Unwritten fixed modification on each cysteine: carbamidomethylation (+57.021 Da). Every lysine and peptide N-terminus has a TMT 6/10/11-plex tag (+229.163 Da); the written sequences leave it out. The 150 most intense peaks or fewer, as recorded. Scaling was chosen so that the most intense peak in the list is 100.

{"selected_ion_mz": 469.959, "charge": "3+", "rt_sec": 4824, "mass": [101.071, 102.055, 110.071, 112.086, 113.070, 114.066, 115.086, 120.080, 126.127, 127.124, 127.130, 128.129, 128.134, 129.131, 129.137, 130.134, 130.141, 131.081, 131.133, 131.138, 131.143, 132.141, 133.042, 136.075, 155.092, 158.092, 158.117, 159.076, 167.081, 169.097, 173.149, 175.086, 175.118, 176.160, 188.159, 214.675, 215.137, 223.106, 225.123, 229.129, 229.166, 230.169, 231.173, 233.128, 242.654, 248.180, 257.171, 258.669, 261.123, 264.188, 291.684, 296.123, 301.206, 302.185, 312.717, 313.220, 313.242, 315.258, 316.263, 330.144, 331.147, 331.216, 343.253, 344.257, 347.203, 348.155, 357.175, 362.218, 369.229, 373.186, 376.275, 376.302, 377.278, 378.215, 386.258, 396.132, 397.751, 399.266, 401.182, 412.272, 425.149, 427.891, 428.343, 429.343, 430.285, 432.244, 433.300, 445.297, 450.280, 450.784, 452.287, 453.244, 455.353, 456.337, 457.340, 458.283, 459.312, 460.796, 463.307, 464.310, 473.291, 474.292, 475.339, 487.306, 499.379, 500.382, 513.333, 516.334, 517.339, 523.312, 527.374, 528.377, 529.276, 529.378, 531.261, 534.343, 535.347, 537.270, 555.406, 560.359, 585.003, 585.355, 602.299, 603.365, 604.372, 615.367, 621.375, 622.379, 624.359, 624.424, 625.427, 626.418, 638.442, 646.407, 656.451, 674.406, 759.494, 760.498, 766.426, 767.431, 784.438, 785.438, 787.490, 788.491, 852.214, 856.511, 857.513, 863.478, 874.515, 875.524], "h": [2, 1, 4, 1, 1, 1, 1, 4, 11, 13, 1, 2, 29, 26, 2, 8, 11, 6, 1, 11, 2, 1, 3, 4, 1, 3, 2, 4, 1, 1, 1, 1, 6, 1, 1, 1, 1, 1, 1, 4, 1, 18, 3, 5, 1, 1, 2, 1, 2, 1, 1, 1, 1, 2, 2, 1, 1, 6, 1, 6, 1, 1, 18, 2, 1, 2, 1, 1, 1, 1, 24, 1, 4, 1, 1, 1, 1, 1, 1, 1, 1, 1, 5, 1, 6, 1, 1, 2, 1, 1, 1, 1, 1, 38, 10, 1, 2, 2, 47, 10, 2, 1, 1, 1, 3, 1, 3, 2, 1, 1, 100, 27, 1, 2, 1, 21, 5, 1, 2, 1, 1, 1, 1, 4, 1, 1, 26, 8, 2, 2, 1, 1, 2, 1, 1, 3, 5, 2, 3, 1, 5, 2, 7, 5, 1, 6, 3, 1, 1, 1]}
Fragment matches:
mz,ion
527.374,b(3)+
463.307,y(2)+
456.337,b(2)+
128.134,tag reporter
528.377,b(3)+ isotope
621.375,y(4)+
129.131,tag reporter
376.275,y(1)+
534.343,y(3)+
343.253,b(1)+
230.169,intact tag
127.124,tag reporter
131.138,tag reporter
126.127,tag reporter
130.141,tag reporter
457.340,b(2)+ isotope
464.310,y(2)+ isotope
622.379,y(4)+ isotope
130.134,tag reporter
787.490,b(5)+
856.511,b(6)-H2O+
330.144,internal PYS-H2O
315.258,a(1)+
131.081,internal SA-CO
428.343,a(2)+
759.494,a(5)+
535.347,y(3)+ isotope
784.438,y(5)+
788.491,b(5)+ isotope
233.128,internal PY-CO
377.278,y(1)+ isotope
603.365,y(4)-H2O+
136.075,Y immonium
159.076,internal SA
499.379,a(3)+
857.513,b(6)-H2O+ isotope
231.173,intact tag isotope
766.426,y(5)-H2O+
785.438,y(5)+ isotope
344.257,b(1)+ isotope
529.378,b(3)+ 2nd isotope
760.498,a(5)+ isotope
261.123,internal PY
302.185,y(4)-H2O++
129.137,tag reporter
516.334,y(3)-H2O+
128.129,tag reporter
624.424,b(4)+
348.155,internal PYS
131.143,tag reporter
445.297,y(2)-H2O+
604.372,y(4)-H2O+ isotope
767.431,y(5)-H2O+ isotope
863.478,y(6)-H2O+
331.147,internal PYS-H2O isotope
625.427,b(4)+ isotope
875.524,b(6)+ isotope
500.382,a(3)+ isotope
874.515,b(6)+
127.130,tag reporter
316.263,a(1)+ isotope
132.141,tag reporter isotope
517.339,y(3)-H2O+ isotope
258.669,y(3)-H2O++
169.097,internal AP
429.343,a(2)+ isotope
432.244,y(6)-H2O++
131.133,tag reporter
Peptide call: LIAPYSASK - 99%
Modified residues: only the fixed ones
Molecular formula: C60[13C]8H112N12[15N]2O17
Calculated mass: 1406.8539 Da
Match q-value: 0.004
Neutral mass: 1406.855 Da
Residues the ladder does not order: none

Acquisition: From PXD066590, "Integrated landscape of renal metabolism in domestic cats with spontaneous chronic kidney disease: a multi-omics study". Species of origin: Felis catus. Sample details: material: kidney cortex. The sample was digested using trypsin. The instrument was Orbitrap Fusion Lumos.